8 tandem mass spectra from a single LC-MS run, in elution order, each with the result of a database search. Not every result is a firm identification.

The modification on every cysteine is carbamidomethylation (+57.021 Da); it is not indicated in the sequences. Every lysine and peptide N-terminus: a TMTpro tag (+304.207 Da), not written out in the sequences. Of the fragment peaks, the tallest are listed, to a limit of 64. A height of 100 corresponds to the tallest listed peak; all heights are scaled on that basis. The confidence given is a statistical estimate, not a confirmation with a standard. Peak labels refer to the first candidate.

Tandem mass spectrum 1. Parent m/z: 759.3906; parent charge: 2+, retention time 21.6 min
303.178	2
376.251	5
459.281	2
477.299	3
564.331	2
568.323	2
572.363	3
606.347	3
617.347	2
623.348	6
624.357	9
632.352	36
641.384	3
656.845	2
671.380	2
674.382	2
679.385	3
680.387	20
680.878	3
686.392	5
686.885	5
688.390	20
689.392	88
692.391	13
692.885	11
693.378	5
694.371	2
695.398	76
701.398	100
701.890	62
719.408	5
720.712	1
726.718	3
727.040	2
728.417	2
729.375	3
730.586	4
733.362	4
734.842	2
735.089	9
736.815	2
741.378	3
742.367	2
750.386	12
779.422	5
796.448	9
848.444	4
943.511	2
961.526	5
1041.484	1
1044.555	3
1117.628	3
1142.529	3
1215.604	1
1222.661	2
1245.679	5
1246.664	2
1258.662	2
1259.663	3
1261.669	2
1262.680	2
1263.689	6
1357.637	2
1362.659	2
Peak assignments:
mz,ion
303.18,y2
459.28,y3
572.36,y4
1041.48,y8
1142.53,y9
376.25,b1
477.30,b2
564.33,b3
692.39,b4
779.42,b5
1215.60,b8
641.38,y5-H3PO4
728.42,y6-H3PO4
943.51,y8-H3PO4
1044.56,y9-H3PO4
674.38,b4-H2O
848.44,b6-H3PO4
961.53,b7-H3PO4
1117.63,b8-H3PO4
1245.68,b9-H3PO4
623.35,b9-H3PO4++
750.39,p-H2O++
Sequence: ATSQSS(+79.97)IRQR
P(correct): 90%
Intensity explained: 14%; Observed mass: 1516.767 Da

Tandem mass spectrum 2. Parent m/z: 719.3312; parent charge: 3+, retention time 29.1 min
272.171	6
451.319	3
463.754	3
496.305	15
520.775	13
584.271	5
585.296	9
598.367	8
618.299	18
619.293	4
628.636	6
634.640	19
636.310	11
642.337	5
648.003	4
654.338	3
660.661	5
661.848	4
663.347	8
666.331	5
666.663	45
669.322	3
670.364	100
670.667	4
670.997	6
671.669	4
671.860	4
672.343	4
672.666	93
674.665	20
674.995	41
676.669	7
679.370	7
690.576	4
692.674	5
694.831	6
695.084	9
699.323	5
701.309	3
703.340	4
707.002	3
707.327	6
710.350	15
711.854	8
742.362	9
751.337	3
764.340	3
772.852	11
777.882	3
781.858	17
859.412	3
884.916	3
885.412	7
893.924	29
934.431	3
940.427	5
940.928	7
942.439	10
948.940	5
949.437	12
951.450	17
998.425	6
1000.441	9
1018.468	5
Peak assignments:
mz,ion
272.17,y2
463.75,b6++
520.78,b7++
585.30,b8++
663.35,b9++
777.88,b11++
859.41,b12++
618.30,y5-H3PO4
1018.47,y8-H3PO4
654.34,b9-H2O++
711.85,b10-H2O++
893.92,b13-H3PO4++
Sequence: SSSFGRNERDNYS(+79.97)PR
P(correct): 95%
Intensity explained: 15%; Observed mass: 2154.972 Da

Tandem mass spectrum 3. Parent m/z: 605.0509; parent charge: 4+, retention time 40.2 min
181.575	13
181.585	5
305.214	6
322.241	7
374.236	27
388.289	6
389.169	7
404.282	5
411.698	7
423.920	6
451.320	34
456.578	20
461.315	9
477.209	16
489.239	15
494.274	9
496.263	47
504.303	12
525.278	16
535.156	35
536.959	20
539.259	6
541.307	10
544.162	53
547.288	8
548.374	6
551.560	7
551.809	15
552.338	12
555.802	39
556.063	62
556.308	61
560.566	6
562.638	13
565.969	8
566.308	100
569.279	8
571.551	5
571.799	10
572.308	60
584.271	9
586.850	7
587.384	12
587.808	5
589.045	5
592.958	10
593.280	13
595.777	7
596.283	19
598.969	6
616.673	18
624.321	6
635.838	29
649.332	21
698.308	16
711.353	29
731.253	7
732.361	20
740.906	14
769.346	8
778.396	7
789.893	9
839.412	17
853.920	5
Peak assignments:
mz,ion
496.26,y4
624.32,y5
711.35,y6
839.41,y7
525.28,y9++
649.33,y14+++
698.31,b3
769.35,b4
789.89,b8++
853.92,b9++
411.70,y7-NH3++
552.34,b5-H3PO4++
635.84,b6-H3PO4++
740.91,b8-H3PO4++
305.21,tag ion
Sequence: S(+79.97)PEAKS(+79.97)PLQSQPHSR
P(correct): 99%
Intensity explained: 22%; Observed mass: 2416.174 Da

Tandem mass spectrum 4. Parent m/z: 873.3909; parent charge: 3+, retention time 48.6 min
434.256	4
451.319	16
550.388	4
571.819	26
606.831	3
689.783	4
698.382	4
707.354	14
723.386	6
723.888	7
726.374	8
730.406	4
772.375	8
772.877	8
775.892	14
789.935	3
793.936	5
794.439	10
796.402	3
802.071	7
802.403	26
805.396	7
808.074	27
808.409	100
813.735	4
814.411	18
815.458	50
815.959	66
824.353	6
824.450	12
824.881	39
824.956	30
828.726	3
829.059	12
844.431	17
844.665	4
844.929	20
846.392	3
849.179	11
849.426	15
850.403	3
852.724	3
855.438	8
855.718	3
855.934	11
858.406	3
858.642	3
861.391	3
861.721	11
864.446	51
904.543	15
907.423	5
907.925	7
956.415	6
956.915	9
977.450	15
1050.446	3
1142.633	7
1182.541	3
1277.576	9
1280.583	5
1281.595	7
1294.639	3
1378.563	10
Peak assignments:
mz,ion
451.32,y1
698.38,y3
1142.63,y7
571.82,y7++
772.38,y10++
956.42,y14++
707.35,b4
794.44,y4-NH3
723.39,y10-H3PO4++
907.42,y14-H3PO4++
977.45,b8-H3PO4
1378.56,b11-H3PO4
689.78,b11-H3PO4++
723.89,y10-H3PO4++ 13C
772.88,y10++ 13C
907.93,y14-H3PO4++ 13C
956.92,y14++ 13C
Sequence: GTEDGSGS(+79.97)PHS(+79.97)PPHLCSK
P(correct): 65%
Lower-ranked matches: GTEDGS(+79.97)GSPHS(+79.97)PPHLCSK (25%)
Localization is not certain.
Observed mass: 2617.151 Da

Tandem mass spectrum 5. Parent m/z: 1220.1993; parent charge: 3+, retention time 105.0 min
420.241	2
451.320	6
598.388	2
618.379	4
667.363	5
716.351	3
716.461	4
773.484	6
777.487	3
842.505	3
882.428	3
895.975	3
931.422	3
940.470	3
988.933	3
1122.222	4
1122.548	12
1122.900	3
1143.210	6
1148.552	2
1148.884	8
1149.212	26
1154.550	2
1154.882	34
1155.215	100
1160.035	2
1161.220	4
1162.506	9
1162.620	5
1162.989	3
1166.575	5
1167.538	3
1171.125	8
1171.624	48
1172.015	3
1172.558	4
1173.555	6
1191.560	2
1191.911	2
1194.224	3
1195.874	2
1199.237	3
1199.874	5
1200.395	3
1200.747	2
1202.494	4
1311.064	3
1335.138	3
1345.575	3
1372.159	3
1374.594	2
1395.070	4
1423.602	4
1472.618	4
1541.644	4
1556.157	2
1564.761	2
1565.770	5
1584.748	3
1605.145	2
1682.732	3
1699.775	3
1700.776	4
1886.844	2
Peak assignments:
mz,ion
451.32,y1
716.46,y4
773.48,y5
716.35,y10++
931.42,y14++
988.93,y15++
618.38,b3
1682.73,b11
842.51,y6-H3PO4
667.36,y10-H3PO4++
882.43,y14-H3PO4++
1584.75,b11-H3PO4
1699.78,b12-H3PO4
1311.06,b20-H3PO4++
1700.78,b12-H3PO4 13C
Sequence: VVDYS(+79.97)QFQESDDADEDYGRDS(+79.97)GPPAK
P(correct): 65%
Lower-ranked matches: VVDYSQFQES(+79.97)DDADEDYGRDS(+79.97)GPPAK (20%)
Localization is not certain.
Observed mass: 3657.576 Da

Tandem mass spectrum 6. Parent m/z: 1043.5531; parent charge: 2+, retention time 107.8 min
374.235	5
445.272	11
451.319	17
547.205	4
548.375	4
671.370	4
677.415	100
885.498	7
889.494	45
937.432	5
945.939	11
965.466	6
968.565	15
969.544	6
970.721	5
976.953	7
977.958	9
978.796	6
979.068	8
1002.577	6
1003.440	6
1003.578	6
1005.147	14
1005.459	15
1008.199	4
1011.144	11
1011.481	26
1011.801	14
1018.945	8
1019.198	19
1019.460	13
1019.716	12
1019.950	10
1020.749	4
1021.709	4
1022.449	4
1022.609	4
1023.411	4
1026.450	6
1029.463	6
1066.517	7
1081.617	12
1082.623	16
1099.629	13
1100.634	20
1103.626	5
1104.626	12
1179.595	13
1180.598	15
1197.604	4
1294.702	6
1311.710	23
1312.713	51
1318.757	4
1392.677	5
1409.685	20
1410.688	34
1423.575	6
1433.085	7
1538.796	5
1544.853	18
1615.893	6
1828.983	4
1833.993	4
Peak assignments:
mz,ion
451.32,y1
677.42,y3
889.49,y5
1002.58,y6
1103.63,y7
1197.60,b8
1409.69,b10
445.27,b2-H3PO4
671.37,b4-H3PO4
885.50,b6-H3PO4
965.47,b6-H2O
1066.52,b7-H2O
1099.63,b8-H3PO4
1179.60,b8-H2O
1311.71,b10-H3PO4
1003.58,y6 13C
1180.60,b8-H2O 13C
1410.69,b10 13C
Sequence: S(+79.97)APETLTLPDPEK
P(correct): 99%
Intensity explained: 43%; Observed mass: 2085.092 Da

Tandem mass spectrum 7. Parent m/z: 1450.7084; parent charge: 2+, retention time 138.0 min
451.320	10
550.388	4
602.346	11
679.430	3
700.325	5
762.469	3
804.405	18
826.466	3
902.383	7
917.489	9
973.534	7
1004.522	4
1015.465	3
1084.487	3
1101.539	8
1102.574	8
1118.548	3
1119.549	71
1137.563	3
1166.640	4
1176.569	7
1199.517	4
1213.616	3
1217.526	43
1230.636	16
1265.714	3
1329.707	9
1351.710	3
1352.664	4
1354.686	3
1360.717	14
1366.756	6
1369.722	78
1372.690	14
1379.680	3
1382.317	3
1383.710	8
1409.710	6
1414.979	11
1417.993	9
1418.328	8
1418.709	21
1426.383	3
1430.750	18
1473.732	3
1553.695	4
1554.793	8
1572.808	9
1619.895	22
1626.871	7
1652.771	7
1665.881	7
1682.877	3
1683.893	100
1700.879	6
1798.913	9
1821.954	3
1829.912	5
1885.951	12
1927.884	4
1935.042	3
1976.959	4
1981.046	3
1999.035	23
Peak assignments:
mz,ion
451.32,y1
550.39,y2
679.43,y3
826.47,y4
973.53,y5
1102.57,y6
1230.64,y7
1329.71,y8
1430.75,y9
1626.87,y11
1683.89,y12
1798.91,y13
1885.95,y14
1999.04,y15
700.33,b3
902.38,b5
1015.47,b6
1217.53,b8
1927.88,b15
762.47,y4-CH4SO
1166.64,y7-CH4SO
1213.62,y7-NH3
1366.76,y9-CH4SO
1619.90,y12-CH4SO
1665.88,y12-H2O
1821.95,y14-CH4SO
1935.04,y15-CH4SO
602.35,b3-H3PO4
804.41,b5-H3PO4
917.49,b6-H3PO4
1004.52,b7-H3PO4
1084.49,b7-H2O
1119.55,b8-H3PO4
1199.52,b8-H2O
1176.57,b9-H3PO4
1372.69,b11-H3PO4
1473.73,b12-H3PO4
1553.70,b12-H2O
1572.81,b13-H3PO4
1652.77,b13-H2O
1700.88,b14-H3PO4
1829.91,b15-H3PO4
1976.96,b16-H3PO4
1418.71,p-CH4SO++
Sequence: S(+79.97)LDSDLSDGPVTVQEFM(+15.99)EVK
P(correct): 99%
Intensity explained: 75%; Observed mass: 2899.402 Da

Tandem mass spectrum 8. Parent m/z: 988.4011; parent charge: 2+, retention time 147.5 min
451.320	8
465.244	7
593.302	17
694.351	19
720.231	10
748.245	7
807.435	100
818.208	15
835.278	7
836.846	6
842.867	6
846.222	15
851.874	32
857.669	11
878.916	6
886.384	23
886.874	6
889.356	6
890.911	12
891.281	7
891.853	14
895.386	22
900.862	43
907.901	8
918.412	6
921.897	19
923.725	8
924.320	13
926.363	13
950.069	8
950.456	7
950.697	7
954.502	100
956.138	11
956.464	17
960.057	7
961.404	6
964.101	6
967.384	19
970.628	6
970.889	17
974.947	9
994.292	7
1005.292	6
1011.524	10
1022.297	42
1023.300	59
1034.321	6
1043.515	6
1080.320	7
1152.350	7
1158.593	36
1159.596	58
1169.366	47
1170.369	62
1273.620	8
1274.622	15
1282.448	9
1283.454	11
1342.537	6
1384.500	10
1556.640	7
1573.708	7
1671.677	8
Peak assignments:
mz,ion
818.21,y7
1022.30,y9
1169.37,y10
1282.45,y11
465.24,b1
593.30,b2
694.35,b3
807.44,b4
954.50,b5
1011.52,b6
1158.59,b7
1273.62,b8
720.23,y7-H3PO4
924.32,y9-H3PO4
1170.37,y10 13C
1283.45,y11 13C
Sequence: CQTLFGFDSDDES(+79.97)A
P(correct): 70%
Lower-ranked matches: CQTLFGFDS(+79.97)DDESA (25%)
Localization is not certain.
Observed mass: 1974.788 Da

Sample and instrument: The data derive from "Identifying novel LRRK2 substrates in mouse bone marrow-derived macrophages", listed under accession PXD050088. Derived from Mus musculus. The study asks how the Parkinson's disease-linked LRRK2 G2019S variant, and a kinase-dead D1994A mutant, change LRRK2 substrate phosphorylation in mouse bone marrow-derived macrophages after lysosomal damage. Wild-type and mutant macrophages, untreated or treated with LLOMe, were compared by TMTpro 16-plex proteomics and phosphoproteomics with four replicates per condition. Conditions of this sample: material: bone marrow-derived macrophages. enzyme=trypsin. Note that the data were acquired on Orbitrap Eclipse with CID fragmentation.